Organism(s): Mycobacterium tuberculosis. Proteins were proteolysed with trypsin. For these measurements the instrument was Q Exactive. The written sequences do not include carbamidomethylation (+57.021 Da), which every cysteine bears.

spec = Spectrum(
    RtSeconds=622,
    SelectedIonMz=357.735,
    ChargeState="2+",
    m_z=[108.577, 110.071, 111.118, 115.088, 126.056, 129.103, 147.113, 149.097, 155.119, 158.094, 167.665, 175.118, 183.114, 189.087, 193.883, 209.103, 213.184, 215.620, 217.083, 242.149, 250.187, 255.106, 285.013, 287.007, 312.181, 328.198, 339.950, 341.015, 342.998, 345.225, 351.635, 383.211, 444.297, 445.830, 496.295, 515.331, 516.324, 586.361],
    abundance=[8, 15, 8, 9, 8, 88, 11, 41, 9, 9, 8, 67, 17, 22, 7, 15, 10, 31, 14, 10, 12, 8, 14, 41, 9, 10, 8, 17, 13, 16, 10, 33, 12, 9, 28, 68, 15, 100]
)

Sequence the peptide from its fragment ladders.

The precursor, m/z 357.735 with charge state 2+, has neutral mass 713.455 Da.

Starting from water plus a proton (19.018), the y series reads from the C-terminus:
y1 175.118: +156.100 = R
y3 345.225: +170.107 = a gap consistent with A + V, or G + L/I
y4 444.297: +99.072 = V
y5 515.331: +71.034 = A
y6 586.361: +71.030 = A
Beyond the last y ion, up to the whole peptide (MH+): 128.10 = K

Sequence with mass gaps: KAAV{170.107}R.

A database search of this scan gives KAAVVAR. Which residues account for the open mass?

VA accounts for the 170.107 gap (calc. 170.106).
Its calculated mass is 713.455 Da, and the precursor gives 713.455.

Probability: 99%
Interpreted peaks:
175.118  y1 +R
345.225  y3 +VA
444.297  y4 +V
515.331  y5 +A
586.361  y6 +A
158.094  y1-NH3
328.198  y3-NH3
183.114  b2-NH3
242.149  int AAV